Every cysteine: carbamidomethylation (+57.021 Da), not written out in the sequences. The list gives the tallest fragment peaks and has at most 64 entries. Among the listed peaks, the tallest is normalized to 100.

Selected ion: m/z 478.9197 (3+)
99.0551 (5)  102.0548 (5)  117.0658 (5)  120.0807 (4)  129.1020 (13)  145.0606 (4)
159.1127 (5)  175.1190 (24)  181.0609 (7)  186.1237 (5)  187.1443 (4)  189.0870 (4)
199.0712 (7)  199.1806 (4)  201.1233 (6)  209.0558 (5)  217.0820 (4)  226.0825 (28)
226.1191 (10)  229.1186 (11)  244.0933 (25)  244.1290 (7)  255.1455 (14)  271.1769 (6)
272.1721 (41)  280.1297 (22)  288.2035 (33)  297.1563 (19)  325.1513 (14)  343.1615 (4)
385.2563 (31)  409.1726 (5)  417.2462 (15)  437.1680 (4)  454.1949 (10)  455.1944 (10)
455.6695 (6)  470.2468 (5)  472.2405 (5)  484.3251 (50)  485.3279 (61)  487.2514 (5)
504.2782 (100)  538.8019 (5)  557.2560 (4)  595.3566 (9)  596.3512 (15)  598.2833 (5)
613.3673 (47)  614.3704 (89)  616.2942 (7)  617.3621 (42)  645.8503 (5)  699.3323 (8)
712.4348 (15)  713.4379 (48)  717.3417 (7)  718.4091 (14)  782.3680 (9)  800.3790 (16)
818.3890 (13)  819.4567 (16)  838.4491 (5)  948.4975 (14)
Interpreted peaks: 175.1190 is y1 +R, 288.2035 is y2 +L, 417.2462 is y3 +E, 504.2782 is y4 +S, 617.3621 is y5 +L, 718.4091 is y6 +T, 819.4567 is y7 +T, 948.4975 is y8 +E, 538.8019 is y9++ +K, 645.8503 is y11++ +VD, 145.0606 is b2 +GS, 244.1290 is b3 +V, 487.2514 is b5 +DK, 616.2942 is b6 +E, 717.3417 is b7 +T, 818.3890 is b8 +T, 271.1769 is y2-NH3, 226.1191 is b3-H2O, 598.2833 is b6-H2O, 699.3323 is b7-H2O, 800.3790 is b8-H2O, 117.0658 is a2, 472.2405 is int(VDKE), 102.0548 is Imm-E
ID: GSVDKETTLSELR
Match confidence: very strong
Calculated monoisotopic mass: 1433.7362 Da | Intensity explained: 36% | Cleavages seen: 11 of 12 | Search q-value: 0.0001 | Protein match: Divinyl chlorophyllide a 8-vinyl-reductase, chloroplastic (KIW84_015046, A0A9D5H074) | Location: 171-183
Likely also present: ENVEVIPR [z=2] - 244.0933 is b2, 272.1721 is y2, 343.1615 is b3, 385.2563 is y3, 484.3251 is y4, 613.3673 is y5, 712.4348 is y6

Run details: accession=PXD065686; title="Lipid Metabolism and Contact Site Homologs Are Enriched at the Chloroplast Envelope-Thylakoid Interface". The sample comes from Lathyrus oleraceus. The digesting enzyme was trypsin. Mass spectrometer used: Orbitrap Eclipse.